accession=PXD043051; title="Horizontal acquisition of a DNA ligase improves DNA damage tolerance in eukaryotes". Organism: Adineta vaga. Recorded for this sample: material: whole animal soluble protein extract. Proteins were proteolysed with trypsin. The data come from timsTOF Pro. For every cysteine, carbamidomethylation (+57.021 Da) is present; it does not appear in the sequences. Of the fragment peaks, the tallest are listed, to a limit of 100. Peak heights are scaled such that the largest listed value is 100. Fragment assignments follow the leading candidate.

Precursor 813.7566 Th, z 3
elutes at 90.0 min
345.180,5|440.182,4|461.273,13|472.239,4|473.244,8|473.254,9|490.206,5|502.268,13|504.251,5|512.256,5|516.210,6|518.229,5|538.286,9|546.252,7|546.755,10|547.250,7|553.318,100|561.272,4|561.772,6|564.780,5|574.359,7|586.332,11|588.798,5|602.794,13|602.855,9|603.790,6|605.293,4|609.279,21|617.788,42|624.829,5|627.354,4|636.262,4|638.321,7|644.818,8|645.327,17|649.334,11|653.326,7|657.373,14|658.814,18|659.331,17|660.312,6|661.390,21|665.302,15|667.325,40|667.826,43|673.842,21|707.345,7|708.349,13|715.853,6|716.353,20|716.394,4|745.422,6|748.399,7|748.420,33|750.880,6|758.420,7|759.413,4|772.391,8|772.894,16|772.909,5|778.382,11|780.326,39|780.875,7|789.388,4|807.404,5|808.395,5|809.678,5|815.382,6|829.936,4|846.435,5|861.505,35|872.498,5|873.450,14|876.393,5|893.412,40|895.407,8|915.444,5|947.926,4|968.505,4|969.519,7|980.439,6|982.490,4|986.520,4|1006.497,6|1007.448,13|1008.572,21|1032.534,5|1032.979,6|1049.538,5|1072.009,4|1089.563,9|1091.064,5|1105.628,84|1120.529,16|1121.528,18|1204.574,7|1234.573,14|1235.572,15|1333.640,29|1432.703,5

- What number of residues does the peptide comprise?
  Number of residues: 21.

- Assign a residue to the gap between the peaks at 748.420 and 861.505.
  Observed 113.085, residue mass 113.084, matched to leucine or isoleucine (L/I).

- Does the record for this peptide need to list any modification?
  Yes, it has formylation on S10.

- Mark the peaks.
  m/z 345.180: y3-17
m/z 461.273: y4
m/z 502.268: b4
m/z 553.318: y10(2+)
m/z 574.359: y5
m/z 602.855: y11(2+)
m/z 609.279: b10-18(2+)
m/z 649.334: b5
m/z 658.814: b11-18(2+)
m/z 661.390: y6
m/z 667.826: b11(2+)
m/z 707.345: b12-18(2+)
m/z 716.353: b12(2+)
m/z 748.420: y7
m/z 778.382: b6
m/z 780.875: b13-18(2+)
m/z 846.435: b14(2+)
m/z 861.505: y8
m/z 876.393: b7-17
m/z 893.412: b7
m/z 1007.448: b8
m/z 1008.572: y9
m/z 1105.628: y10
m/z 1120.529: b9
m/z 1121.528: b9 13C
m/z 1235.572: b10

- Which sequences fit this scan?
  KEPFFEDNLS(+27.99)VPFISSIVQSK
Chance of being right: 90%
Other candidates: n/a

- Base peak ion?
  At m/z 553.318 the ion is y10(2+), which denotes the last 10 residues (PFISSIVQSK), charge 2+.

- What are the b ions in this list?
  b4, b5, b6, b7, b8, b9, b10, b11, b12 and b14.

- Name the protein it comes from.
  Poly [ADP-ribose] polymerase (EDS130_LOCUS18340, A0A814LQZ5, Adineta ricciae), residues 404 to 424; number of other genes with the same peptide: 2.